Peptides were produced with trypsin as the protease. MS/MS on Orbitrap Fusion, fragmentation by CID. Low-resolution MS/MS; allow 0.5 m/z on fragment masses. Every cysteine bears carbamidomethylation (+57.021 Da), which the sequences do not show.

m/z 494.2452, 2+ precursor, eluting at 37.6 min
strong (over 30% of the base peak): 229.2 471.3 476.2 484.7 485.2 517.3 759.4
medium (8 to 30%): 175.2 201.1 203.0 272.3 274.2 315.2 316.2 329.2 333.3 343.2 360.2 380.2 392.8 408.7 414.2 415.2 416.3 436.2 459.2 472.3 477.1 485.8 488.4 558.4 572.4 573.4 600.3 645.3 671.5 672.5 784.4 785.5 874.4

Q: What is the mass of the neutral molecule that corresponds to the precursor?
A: 986.476 Da = 2 × (m/z − 1.00728).

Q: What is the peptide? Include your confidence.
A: LDNQPSWK, probability 98%

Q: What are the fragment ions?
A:
y2 +WK	333.3
y4 +PS	517.3
y5 +Q	645.3
y6 +N	759.4
y6++	380.2
y7 +D	874.4
b2 +LD	229.2
b3 +N	343.2
b4 +Q	471.3
a2	201.1
a3 or y2-H2O	315.2
p-H2O++	485.2
b4 13C	472.3

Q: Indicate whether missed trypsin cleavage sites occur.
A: The peptide contains none.

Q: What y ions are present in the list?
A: y2, y4, y5, y6 and y7.